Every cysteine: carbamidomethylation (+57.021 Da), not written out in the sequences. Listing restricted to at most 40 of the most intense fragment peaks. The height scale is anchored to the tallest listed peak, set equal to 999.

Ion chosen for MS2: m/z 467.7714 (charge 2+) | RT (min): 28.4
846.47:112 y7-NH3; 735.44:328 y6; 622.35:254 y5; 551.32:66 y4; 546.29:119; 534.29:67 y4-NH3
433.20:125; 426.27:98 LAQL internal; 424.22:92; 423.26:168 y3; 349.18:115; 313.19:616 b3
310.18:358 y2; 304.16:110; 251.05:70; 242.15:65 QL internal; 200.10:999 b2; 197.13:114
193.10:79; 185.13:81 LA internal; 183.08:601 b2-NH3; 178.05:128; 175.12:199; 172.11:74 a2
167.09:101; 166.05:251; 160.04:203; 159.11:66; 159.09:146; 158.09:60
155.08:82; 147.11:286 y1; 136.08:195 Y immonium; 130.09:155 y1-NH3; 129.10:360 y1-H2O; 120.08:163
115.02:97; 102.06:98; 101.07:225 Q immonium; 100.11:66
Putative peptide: AQLAQLYK (99%)
Mods: none
Elemental formula: C43H71N11O12
Intensity explained: 67%
Cleavages seen: 6 of 7
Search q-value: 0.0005
Residues the ladder does not order: A1-Q2

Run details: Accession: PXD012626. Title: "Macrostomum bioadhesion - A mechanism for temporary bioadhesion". The material is from Macrostomum lignano. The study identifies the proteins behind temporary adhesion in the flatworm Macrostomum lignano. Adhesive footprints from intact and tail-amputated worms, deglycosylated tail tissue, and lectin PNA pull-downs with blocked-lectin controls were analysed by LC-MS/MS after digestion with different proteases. Recorded for this sample: strain: DV1; material: adhesive footprints. The peptides result from digestion with trypsin. Acquisition: HCD on Q Exactive.